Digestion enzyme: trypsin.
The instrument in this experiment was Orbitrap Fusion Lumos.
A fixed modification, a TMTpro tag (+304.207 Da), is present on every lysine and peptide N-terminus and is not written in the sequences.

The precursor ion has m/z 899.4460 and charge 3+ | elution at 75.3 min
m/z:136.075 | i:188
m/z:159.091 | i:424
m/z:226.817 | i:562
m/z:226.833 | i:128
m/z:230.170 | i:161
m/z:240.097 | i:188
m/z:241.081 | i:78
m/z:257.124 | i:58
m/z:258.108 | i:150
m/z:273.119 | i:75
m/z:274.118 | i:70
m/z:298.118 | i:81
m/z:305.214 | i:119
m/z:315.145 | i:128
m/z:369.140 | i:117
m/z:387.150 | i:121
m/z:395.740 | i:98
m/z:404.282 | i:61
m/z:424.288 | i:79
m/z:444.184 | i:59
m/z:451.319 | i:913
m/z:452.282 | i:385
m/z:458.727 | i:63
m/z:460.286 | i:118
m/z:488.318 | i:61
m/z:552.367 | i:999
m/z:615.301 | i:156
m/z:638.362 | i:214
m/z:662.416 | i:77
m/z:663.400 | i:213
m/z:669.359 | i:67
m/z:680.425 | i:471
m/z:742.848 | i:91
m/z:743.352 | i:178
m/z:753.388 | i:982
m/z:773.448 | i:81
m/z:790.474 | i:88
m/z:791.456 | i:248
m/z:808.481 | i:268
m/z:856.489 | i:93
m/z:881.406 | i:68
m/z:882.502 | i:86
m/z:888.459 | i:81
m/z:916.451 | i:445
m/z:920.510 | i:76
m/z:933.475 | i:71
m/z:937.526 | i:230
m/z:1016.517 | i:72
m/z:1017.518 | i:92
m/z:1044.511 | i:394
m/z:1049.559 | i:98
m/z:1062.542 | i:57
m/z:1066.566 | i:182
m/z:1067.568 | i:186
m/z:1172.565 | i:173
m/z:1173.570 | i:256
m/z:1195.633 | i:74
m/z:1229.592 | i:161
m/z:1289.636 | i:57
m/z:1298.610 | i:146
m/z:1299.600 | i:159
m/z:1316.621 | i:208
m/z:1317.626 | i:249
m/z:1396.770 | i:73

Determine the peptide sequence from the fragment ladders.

Converting the precursor at m/z 899.4460 (3+) to neutral mass gives 2695.316 Da.

y series read C-terminus first; origin at water plus a proton (19.018):
y1 451.319: +432.301 = K(+304.21)
y2 552.367: +101.048 = T
y3 680.425: +128.058 = Q
y4 808.481: +128.056 = Q
y5 937.526: +129.045 = E
y6 1066.566: +129.040 = E
Between the last y ion and the whole peptide (MH+): 1629.76 = a gap (residues unknown)

We read the b series from the N-terminus, starting from a proton (1.007):
b1 452.282: +451.275 = F with the terminal +304.21
b2 638.362: +186.080 = W
b3 753.388: +115.026 = D
b4 916.451: +163.063 = Y
b5 1044.511: +128.060 = Q
b6 1172.565: +128.054 = Q
b7 1229.592: +57.027 = G
b8 1316.621: +87.029 = S

The complement of y 1066.566 lies 314.14 from b 1316.621: a gap that may be Q + W (this step gives no order)

Reading, N- to C-terminus: FWDYQQGS[314.14 Da]EEQQTK (unresolved stretches are given as masses).

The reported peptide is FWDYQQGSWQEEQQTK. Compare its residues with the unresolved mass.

WQ weighs 314.138, for the gap of 314.14.
Whole peptide: calculated 2695.316 Da, measured 2695.316.

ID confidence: confident, 99%
What each peak is: 451.319 -> y1 +K, 552.367 -> y2 +T, 680.425 -> y3 +Q, 808.481 -> y4 +Q, 937.526 -> y5 +E, 1066.566 -> y6 +E, 452.282 -> b1 +F, 638.362 -> b2 +W, 753.388 -> b3 +D, 916.451 -> b4 +Y, 1044.511 -> b5 +Q, 1172.565 -> b6 +Q, 1229.592 -> b7 +G, 1316.621 -> b8 +S, 662.416 -> y3-18, 663.400 -> y3-17, 790.474 -> y4-18, 791.456 -> y4-17, 395.740 -> y4-18^2+, 1298.610 -> b8-18, 1299.600 -> b8-17, 424.288 -> a1, 888.459 -> a4, 1016.517 -> a5, 240.097 -> int(QE-18), 257.124 -> int(QQ), 258.108 -> int(QE), 273.119 -> int(QGS), 274.118 -> int(SW), 315.145 -> int(WQ), 369.140 -> int(QEE-18), 387.150 -> int(QEE), 444.184 -> int(WQE), 136.075 -> Y immonium, 159.091 -> W immonium, 305.214 -> cleaved tag, 1017.518 -> a5 isotope, 1067.568 -> y6 isotope, 1317.626 -> b8 isotope